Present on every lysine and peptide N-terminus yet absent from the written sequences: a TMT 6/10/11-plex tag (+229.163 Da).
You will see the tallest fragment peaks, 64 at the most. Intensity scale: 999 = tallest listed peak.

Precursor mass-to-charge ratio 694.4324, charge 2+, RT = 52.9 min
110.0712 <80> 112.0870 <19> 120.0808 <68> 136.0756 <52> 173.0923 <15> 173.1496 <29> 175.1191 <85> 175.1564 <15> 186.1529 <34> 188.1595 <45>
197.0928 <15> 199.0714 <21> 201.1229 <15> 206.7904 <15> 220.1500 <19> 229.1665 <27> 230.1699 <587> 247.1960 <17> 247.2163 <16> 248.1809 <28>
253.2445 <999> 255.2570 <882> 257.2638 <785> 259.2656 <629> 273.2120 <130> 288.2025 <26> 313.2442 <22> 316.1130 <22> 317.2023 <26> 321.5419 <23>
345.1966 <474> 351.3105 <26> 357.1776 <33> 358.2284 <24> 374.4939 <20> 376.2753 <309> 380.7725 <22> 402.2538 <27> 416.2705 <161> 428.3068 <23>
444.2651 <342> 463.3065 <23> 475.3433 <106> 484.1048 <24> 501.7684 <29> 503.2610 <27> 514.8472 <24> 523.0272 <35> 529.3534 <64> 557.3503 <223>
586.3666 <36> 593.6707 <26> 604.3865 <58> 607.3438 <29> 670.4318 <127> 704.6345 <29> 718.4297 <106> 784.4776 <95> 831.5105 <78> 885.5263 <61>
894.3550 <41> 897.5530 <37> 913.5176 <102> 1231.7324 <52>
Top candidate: DVILNEVK [0.99]
Mods: only the fixed ones; Error: +1.0 ppm; Explained intensity: 39%; Bonds covered: 7 of 7; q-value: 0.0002; Stretches of unproven order: none
Fragment assignments: 376.2753 = y1, 475.3433 = y2, 604.3865 = y3, 718.4297 = y4, 831.5105 = y5, 345.1966 = b1, 444.2651 = b2, 557.3503 = b3, 670.4318 = b4, 784.4776 = b5, 913.5176 = b6, 317.2023 = a1, 416.2705 = a2, 529.3534 = a3, 885.5263 = a6, 357.1776 = internal LNE, 230.1699 = tag ion

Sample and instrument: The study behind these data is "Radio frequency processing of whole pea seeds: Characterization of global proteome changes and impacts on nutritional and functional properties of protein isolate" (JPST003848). Origin (species): Lathyrus oleraceus subsp. oleraceus. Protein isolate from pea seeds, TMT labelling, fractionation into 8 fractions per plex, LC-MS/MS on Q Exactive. Peptides were generated by digestion with trypsin. Measured on Q Exactive.